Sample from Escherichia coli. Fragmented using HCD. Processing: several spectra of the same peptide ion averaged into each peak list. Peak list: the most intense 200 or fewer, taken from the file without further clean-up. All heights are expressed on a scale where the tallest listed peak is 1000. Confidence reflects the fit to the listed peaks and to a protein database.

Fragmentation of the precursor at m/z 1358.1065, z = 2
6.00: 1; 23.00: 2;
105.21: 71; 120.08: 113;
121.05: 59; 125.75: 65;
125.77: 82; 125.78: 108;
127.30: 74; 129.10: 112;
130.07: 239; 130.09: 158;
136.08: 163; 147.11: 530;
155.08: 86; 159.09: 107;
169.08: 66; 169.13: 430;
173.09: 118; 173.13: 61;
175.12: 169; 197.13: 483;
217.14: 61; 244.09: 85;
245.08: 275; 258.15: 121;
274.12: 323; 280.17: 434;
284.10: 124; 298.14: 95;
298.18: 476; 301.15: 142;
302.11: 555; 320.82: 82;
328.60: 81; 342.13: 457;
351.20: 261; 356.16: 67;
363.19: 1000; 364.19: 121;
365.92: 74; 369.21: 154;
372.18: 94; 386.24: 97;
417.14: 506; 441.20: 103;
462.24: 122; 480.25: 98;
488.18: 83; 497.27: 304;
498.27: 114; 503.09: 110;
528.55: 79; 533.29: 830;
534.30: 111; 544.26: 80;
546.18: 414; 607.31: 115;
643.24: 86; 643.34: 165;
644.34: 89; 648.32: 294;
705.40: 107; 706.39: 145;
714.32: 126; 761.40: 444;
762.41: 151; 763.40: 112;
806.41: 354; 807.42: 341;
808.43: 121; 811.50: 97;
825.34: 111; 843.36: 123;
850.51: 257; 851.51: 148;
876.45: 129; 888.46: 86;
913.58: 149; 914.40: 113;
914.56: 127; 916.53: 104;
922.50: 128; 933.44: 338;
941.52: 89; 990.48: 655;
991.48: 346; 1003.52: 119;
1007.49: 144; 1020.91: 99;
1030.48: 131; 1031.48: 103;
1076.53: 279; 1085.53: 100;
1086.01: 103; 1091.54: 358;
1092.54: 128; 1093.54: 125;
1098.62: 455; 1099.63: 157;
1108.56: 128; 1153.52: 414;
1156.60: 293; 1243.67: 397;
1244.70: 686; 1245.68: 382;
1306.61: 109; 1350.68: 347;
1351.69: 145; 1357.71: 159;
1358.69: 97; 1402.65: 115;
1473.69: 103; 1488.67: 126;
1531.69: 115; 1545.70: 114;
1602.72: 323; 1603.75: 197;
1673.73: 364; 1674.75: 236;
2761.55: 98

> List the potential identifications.
1. DWDEPVTAQAGGSTFYGGDLDGISEK (confident, 99%)

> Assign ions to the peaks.
120.08: immonium F
129.10: y1-H2O
130.09: y1-NH3
136.08: immonium Y
147.11: y1
155.08: internal TA-H2O
159.09: immonium W
169.13: internal PV-CO
173.09: internal TA
197.13: internal PV
245.08: internal DE
258.15: y2-H2O
274.12: a2
280.17: internal PVT-H2O
284.10: b2-H2O
298.18: internal PVT
301.15: internal TAQ
302.11: b2
342.13: internal DEP
363.19: y3
364.19: y3 iso1
369.21: internal PVTA
417.14: b3
441.20: internal DEPV
497.27: internal PVTAQ
533.29: y5
534.30: y5 iso1
546.18: b4
643.24: b5
648.32: y6
761.40: y7
762.41: y7 iso1
825.34: b7-H2O
843.36: b7
876.45: y8
914.40: b8
933.44: y9
990.48: y10
991.48: y10 iso1
1076.53: y22-H2O++
1085.53: y22++
1153.52: y11
1488.67: y14
1545.70: y15
1602.72: y16
1673.73: y17
1674.75: y17 iso1

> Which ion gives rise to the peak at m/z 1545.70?
Assignment for m/z 1545.70: y15, i.e. the last 15 residues (GSTFYGGDLDGISEK), charge 1+.